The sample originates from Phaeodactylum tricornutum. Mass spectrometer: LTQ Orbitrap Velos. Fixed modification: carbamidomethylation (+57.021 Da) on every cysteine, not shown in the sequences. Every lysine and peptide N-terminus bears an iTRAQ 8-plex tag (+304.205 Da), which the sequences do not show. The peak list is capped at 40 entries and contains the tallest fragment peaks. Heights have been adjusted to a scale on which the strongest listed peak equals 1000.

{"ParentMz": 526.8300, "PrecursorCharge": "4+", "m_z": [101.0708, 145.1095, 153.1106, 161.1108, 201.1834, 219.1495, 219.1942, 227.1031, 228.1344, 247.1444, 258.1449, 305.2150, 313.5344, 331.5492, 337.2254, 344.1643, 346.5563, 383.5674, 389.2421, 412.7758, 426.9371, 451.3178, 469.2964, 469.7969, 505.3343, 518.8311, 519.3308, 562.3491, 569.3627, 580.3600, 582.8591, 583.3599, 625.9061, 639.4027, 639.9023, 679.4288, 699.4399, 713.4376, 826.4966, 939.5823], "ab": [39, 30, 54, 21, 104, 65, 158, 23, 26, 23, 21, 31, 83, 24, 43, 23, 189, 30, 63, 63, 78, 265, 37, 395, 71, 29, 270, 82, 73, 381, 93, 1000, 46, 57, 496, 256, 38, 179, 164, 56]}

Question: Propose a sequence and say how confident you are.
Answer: {"SKNVQIFVEK": 0.99}

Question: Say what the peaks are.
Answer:
101.0708,Q immonium
219.1495,int. FV-CO
228.1344,int. VQ
247.1444,int. FV
305.2150,tag ion
412.7758,b2++
451.3178,y1
469.7969,b3++
519.3308,b4++
562.3491,y2-H2O
580.3600,y2
583.3599,b5++
639.9023,b6++
679.4288,y3
713.4376,b7++
826.4966,y4
939.5823,y5